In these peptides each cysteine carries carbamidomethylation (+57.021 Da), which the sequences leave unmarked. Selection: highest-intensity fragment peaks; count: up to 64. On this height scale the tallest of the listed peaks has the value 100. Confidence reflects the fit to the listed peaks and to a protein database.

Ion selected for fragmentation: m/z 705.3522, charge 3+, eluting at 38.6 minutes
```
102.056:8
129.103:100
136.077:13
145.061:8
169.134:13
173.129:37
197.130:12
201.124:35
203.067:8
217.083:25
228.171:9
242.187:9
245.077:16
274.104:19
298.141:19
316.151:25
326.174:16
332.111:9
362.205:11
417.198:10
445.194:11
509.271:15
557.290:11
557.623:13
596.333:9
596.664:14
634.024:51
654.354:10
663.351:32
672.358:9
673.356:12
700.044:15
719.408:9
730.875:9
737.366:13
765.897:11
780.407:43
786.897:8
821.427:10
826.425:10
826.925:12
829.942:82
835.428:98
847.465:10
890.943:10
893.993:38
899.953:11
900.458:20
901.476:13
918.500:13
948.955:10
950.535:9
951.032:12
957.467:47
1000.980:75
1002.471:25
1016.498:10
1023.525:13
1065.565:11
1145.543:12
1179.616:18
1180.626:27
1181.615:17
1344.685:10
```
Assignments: immonium E (102.056), y1-H2O (129.103), immonium Y (136.077), a2 (173.129), b2 (201.124), b3-H2O (298.141), b3 (316.151), int(EPV) (326.174), int(SDE) (332.111), y3 (362.205), a4 (417.198), b4 (445.194), y4 (509.271), y12 2+ (737.366), y13 2+ (786.897), y14-H2O 2+ (826.425), y14-H2O 2+ isotope (826.925), y14 2+ (835.428), y15-H2O 2+ (890.943), y15 2+ (899.953), y15 2+ isotope (900.458), y7 (901.476), y16-NH3 2+ (948.955), y16 2+ (957.467), y17 2+ (1000.980), y8 (1016.498), y9 (1145.543), y11 (1344.685)
Proposed sequence: LSDEPVEAKEDYTKFNTK
P(correct): 99%
Modified residues: none
Matched intensity: 51%
Backbone bonds with an ion: 12 of 17
Source protein: Ribonuclease H2 subunit B (RNASEH2B, Q5TBB1)
Position in protein: 251-268
Taxon: Homo sapiens
Likely also present: VKNFAQLTVSGSR, charge 2, m/z 703.90; its peaks: b2 (228.171), y7 (719.408), y8 (847.465), y9 (918.500), y10 (1065.565), y11 (1179.616)

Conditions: organism=Homo sapiens. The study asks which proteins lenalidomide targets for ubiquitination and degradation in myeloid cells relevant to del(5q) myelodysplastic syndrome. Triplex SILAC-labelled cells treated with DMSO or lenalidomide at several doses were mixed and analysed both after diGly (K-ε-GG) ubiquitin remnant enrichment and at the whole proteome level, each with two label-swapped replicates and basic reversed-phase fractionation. Experimental condition: extract: whole proteome; method: triplex SILAC (light/medium/heavy), basic reversed-phase fractionation, Q Exactive; silac mix: light DMSO, medium lenalidomide 1 uM, heavy lenalidomide 10 uM; fraction: 14. Protein digestion was performed with trypsin. The spectra were recorded with HCD fragmentation.